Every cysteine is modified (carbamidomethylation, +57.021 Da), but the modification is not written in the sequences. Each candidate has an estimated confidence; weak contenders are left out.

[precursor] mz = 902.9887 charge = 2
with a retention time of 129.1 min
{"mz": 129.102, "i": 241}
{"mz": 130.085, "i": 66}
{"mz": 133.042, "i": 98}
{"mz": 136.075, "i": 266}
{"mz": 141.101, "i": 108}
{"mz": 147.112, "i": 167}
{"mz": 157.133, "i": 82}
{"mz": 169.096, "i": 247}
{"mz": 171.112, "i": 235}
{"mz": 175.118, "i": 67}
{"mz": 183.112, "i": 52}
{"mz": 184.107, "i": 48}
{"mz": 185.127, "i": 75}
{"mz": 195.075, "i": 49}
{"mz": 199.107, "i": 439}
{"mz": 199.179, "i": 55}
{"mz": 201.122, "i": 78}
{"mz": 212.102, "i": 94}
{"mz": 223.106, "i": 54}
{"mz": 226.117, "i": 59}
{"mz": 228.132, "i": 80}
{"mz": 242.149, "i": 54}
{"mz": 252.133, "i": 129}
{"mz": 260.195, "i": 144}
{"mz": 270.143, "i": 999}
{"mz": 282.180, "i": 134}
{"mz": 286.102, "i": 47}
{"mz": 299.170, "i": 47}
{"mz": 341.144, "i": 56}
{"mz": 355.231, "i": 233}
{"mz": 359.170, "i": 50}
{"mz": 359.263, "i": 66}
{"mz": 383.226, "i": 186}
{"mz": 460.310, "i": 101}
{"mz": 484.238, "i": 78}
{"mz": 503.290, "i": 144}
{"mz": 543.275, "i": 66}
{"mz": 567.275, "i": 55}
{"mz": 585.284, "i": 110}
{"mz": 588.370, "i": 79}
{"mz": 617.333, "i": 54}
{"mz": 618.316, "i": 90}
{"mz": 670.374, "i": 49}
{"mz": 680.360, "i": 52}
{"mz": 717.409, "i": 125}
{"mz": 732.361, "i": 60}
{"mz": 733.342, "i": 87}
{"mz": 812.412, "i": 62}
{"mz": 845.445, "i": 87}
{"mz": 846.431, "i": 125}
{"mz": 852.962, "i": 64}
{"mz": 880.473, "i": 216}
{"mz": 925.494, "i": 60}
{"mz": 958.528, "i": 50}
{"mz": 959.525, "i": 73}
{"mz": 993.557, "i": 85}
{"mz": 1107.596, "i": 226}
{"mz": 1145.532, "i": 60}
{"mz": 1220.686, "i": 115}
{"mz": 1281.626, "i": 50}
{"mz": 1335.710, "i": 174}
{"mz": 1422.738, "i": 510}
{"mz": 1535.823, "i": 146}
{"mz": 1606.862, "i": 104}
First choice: TPAISDLNLYEQTVLK - high, 99%
Chemical formula: C81H133N19O27
Backbone bonds with an ion: 14 of 15
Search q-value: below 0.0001
From protein: Vitellogenin domain-containing protein (apobb.1, A0A671W882)
Protein positions: 2977-2992
Organism: Sparus aurata
Observed mass: 1803.963 Da
Interpreted peaks:
| m/z | ion |
|---|---|
| 129.102 | y_1-H2O |
| 130.085 | y_1-NH3 |
| 136.075 | imm. Y |
| 141.101 | internal PA-CO |
| 147.112 | y_1 |
| 157.133 | internal AI-CO |
| 169.096 | internal PA |
| 171.112 | a_2 |
| 183.112 | internal IS-H2O |
| 185.127 | internal AI |
| 199.107 | b_2 |
| 201.122 | internal IS |
| 228.132 | internal LN |
| 242.149 | a_3 |
| 252.133 | b_3-H2O |
| 260.195 | y_2 |
| 270.143 | b_3 |
| 282.180 | internal PAI |
| 355.231 | a_4 |
| 359.263 | y_3 |
| 383.226 | b_4 |
| 460.310 | y_4 |
| 484.238 | internal PAISD |
| 567.275 | b_6-H2O |
| 585.284 | b_6 |
| 588.370 | y_5 |
| 680.360 | b_7-H2O |
| 717.409 | y_6 |
| 812.412 | b_8 |
| 880.473 | y_7 |
| 925.494 | b_9 |
| 993.557 | y_8 |
| 1107.596 | y_9 |
| 1220.686 | y_10 |
| 1335.710 | y_11 |
| 1422.738 | y_12 |
| 1535.823 | y_13 |
| 1606.862 | y_14 |
Likely also present: NPFQQNM[+15.9949]LSMSECYILDNGGNKK/3 at m/z 902.07, with b_2 212.102, b_3 359.170, y_5 503.290, y_6 617.333, y_7 732.361, y_8 845.445, y_9 958.528, y_11 1281.626

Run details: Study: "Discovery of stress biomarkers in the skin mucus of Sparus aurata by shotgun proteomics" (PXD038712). The biological material was derived from Sparus aurata. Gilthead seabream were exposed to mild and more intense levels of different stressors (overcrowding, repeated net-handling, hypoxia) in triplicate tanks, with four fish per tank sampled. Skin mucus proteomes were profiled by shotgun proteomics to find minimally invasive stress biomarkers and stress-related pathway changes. Recorded for this sample: material: skin mucus; treatment: hypoxia. Proteolysis: trypsin. Acquired on Q Exactive.